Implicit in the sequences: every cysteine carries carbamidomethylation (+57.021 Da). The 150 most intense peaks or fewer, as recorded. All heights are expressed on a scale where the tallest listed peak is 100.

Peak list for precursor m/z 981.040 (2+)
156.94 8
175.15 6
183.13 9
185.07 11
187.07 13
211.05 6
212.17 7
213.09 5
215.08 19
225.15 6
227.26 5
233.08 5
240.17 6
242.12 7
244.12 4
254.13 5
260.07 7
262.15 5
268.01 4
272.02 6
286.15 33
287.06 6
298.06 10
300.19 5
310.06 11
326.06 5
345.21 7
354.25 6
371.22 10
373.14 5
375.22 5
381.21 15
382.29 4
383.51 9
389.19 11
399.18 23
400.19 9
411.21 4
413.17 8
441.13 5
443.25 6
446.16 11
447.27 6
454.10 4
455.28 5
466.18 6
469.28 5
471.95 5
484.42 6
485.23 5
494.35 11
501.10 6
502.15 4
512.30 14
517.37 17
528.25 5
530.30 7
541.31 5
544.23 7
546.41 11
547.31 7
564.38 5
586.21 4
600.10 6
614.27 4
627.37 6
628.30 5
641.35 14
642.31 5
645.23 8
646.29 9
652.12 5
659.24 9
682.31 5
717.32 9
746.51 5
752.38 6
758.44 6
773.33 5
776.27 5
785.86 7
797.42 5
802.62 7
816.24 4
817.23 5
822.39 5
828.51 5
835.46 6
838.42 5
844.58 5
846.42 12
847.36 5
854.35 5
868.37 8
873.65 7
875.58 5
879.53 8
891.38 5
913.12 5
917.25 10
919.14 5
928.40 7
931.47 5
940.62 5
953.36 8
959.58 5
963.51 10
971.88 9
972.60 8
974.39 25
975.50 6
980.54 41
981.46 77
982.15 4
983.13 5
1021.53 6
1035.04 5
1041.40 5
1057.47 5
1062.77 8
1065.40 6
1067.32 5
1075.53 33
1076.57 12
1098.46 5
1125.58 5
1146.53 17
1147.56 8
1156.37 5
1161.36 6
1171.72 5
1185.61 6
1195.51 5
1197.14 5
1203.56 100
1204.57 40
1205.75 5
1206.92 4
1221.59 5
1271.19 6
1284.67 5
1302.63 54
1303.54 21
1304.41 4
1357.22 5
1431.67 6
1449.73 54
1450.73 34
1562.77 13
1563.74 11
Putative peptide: TLALLFVGATGAEAEAGGGKK, 99%
Mods: none; Calculated monoisotopic mass: 1960.0629 Da; Matched intensity: 49%; Bonds covered: 15 of 20; Source protein: Myosin-1 (MYH1, P12882); Taxon: Homo sapiens; Precursor neutral mass: 1960.065 Da; Residues the ladder does not order: T1-L2, G11-A12, G18-K21
Annotation:
y4	389.19
y5	446.16
y6	517.37
y7	646.29
y8	717.32
y9	846.42
y11	974.39
y12	1075.53
y13	1146.53
y14	1203.56
y15	1302.63
y16	1449.73
y17	1562.77
b2	215.08
b3	286.15
b4	399.18
b5	512.30
b6	659.24
b7	758.44
y12-H2O	1057.47
y14-H2O	1185.61
y15-H2O	1284.67
y16-H2O	1431.67
b4-H2O	381.21
b5-H2O	494.35
b6-H2O	641.35
b8-H2O	797.42
b9-H2O	868.37
a2	187.07
a10	959.58
a4 or y4-H2O	371.22
precursor-H2O++	971.88
b4-H2O isotope	382.29
b6-H2O isotope	642.31
y9 isotope	847.36
y11 isotope	975.50
y12 isotope	1076.57
y13 isotope	1147.56
y14 isotope	1204.57
y15 isotope	1303.54
y16 isotope	1450.73
y17 isotope	1563.74

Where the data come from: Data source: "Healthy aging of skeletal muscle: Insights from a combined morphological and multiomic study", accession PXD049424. This one is from Homo sapiens. Cryosections lysed in SDS buffer with sonication, reduced (TCEP), alkylated (IAA), S-Trap trypsin digestion; nano-LC C18 120 min gradient, DIA acquisition on Orbitrap with iRT standards; MaxQuant library-based LFQ. Sample conditions: material: skeletal muscle biopsy; clinical group: healthy (no neuromuscular disorder); extract: whole tissue protein lysate, tryptic digest. The proteins were cleaved with trypsin. Fragmentation was carried out by HCD, with Orbitrap Fusion Lumos as the instrument. Fragment tolerance: 0.5 m/z.